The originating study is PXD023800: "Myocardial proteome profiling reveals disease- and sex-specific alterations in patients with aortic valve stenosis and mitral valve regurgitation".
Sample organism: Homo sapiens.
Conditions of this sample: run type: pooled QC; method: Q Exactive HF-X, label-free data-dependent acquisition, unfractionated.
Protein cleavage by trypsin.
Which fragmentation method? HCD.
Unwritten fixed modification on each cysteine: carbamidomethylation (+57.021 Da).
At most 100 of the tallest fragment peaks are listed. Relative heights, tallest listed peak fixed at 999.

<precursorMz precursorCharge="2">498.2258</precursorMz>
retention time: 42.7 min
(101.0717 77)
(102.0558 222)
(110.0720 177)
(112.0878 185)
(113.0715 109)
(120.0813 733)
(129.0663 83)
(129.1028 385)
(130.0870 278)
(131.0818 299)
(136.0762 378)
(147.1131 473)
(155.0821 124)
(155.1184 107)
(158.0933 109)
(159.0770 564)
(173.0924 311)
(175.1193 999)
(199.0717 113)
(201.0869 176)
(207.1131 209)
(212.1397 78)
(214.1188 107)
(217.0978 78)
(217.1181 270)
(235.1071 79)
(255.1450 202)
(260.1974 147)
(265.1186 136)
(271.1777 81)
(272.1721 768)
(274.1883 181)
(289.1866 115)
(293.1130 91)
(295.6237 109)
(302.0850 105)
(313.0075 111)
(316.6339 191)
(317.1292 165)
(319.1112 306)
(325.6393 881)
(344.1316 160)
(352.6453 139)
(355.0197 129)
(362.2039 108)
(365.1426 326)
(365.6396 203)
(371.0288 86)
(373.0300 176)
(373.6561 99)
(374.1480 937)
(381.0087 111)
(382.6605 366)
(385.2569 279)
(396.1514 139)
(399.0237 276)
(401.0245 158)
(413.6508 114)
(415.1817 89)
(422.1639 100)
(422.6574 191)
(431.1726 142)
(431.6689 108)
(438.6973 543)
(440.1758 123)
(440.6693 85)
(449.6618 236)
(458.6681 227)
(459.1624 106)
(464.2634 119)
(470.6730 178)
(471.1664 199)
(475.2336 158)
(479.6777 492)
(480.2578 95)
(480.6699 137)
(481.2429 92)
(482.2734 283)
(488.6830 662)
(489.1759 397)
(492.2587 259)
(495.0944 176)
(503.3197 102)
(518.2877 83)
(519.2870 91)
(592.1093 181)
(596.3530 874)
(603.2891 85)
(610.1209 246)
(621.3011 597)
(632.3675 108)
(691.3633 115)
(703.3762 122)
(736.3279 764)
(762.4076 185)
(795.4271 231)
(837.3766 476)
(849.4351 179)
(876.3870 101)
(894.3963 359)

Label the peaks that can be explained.
175.12: y1 | 274.19: y2 | 492.26: y3 | 621.30: y4 | 736.33: y5 | 837.38: y6 | 894.40: y7 | 159.08: b2 | 158.09: y1-NH3 | 475.23: y3-NH3 | 603.29: y4-H2O | 876.39: y7-H2O | 438.70: y7-H2O²⁺ | 131.08: a2 | 102.06: imm. E | 112.09: imm. R-NH3

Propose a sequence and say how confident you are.
TGTDEW[Dioxidation]VR
Match confidence: 90%
Not ruled out: nothing close

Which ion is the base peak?
The peak at m/z 175.1193 belongs to y1, i.e. the last residue (R), charge 1+.

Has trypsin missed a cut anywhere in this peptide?
No missed cleavages.

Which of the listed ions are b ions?
b2.

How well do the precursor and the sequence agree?
Compared with the calculated m/z (498.2251), the error amounts to +1.5 ppm.